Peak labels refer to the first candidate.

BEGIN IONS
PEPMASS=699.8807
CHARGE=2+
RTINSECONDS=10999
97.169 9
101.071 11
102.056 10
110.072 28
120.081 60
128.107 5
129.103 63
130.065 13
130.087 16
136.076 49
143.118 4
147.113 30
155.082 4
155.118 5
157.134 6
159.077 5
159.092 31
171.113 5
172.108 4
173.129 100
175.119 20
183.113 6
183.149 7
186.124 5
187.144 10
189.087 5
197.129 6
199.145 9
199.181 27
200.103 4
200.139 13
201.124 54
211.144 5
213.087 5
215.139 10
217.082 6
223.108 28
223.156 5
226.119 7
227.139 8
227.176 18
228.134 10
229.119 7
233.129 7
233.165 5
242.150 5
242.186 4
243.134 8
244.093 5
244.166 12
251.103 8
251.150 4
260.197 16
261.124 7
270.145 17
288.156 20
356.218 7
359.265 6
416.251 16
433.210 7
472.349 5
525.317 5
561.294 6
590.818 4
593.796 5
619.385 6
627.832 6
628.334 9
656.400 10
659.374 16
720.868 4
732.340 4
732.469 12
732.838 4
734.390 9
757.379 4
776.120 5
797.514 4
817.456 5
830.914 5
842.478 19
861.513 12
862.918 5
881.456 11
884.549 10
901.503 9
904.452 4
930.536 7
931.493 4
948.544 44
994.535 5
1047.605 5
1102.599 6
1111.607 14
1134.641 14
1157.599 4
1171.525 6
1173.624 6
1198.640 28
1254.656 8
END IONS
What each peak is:
imm(E) 102.056
y1-H2O 129.103
y1-NH3 130.087
imm(Y) 136.076
y1 147.113
a2 173.129
b2-H2O 183.113
b2 201.124
y2-H2O 242.186
y2 260.197
b3-H2O 270.145
b3 288.156
y3 359.265
b4-H2O 433.210
y4 472.349
y10-H2O++ 590.818
y5 619.385
y6 732.469
y7-CH4SO 797.514
y7 861.513
y8-CH4SO 884.549
y8-H2O 930.536
y8 948.544
y9-CH4SO 1047.605
y9 1111.607
y10-CH4SO 1134.641
y10 1198.640
First choice: SLSYSELM(+15.99)LVLK
Confidence: high
Modified residues: oxidation on M8
Formula: C63H107N13O20S
Calculated monoisotopic mass: 1397.7476 Da
Explained intensity: 46%
Cleavages seen: 10 of 11
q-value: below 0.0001
Order taken from the database: S1-L2

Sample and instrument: Source species: Drosophila melanogaster. Conditions of this sample: strain: S2R+; material: cells; genotype: control knockdown (lacZ dsRNA). For digestion, trypsin was used. Instrument = Q Exactive Plus; fragmentation = HCD.